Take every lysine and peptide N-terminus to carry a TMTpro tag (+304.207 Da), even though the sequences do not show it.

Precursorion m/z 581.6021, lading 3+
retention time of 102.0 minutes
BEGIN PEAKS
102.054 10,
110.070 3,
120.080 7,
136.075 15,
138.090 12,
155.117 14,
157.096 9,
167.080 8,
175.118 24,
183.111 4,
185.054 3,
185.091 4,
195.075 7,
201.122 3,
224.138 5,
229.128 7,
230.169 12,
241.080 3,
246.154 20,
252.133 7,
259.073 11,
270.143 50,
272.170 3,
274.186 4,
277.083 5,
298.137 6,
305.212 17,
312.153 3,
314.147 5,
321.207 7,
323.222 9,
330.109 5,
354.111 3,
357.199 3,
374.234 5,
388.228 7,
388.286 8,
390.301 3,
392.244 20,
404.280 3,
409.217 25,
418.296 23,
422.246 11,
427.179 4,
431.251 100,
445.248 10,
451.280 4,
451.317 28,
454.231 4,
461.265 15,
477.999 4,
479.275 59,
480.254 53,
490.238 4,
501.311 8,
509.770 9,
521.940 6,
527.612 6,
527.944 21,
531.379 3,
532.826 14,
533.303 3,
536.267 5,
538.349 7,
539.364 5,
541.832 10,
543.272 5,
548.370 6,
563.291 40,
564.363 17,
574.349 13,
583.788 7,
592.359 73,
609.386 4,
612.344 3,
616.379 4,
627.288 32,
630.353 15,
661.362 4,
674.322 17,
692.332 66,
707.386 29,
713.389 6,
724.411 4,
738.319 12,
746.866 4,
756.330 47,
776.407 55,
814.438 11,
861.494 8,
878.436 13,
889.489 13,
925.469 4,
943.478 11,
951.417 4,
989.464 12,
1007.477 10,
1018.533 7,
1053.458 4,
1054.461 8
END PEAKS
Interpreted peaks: 175.118 -> y1 +R | 246.154 -> y2 +A | 409.217 -> y3 +Y | 480.254 -> y4 +A | 627.288 -> y5 +M(+15.99) | 314.147 -> y5++ | 756.330 -> y6 +E | 392.244 -> b1 +S | 479.275 -> b2 +S | 592.359 -> b3 +L | 707.386 -> b4 +D | 229.128 -> y2-NH3 | 563.291 -> y5-CH4SO | 692.332 -> y6-CH4SO | 738.319 -> y6-H2O | 1053.458 -> y9-H3PO4 | 461.265 -> b2-H2O | 574.349 -> b3-H2O | 776.407 -> b5-H3PO4 | 889.489 -> b6-H3PO4 | 1018.533 -> b7-H3PO4 | 451.280 -> a2 | 564.363 -> a3 | 183.111 -> int. SL-H2O | 201.122 -> int. SL | 259.073 -> int. EM(+15.99)-H2O | 277.083 -> int. EM(+15.99) | 102.054 -> Imm-E | 136.075 -> Imm-Y | 305.212 -> whole tag
Sequence: SSLDS(+79.97)IEM(+15.99)AYAR
P(correct): 99%
Elemental formula: C64[13C]7H117N16[15N]2O28PS
Theoretical neutral mass: 1741.7919 Da
Intensity explained: 52%
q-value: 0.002

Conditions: The proteins had been digested by trypsin. Tandem mass spectra were obtained by HCD.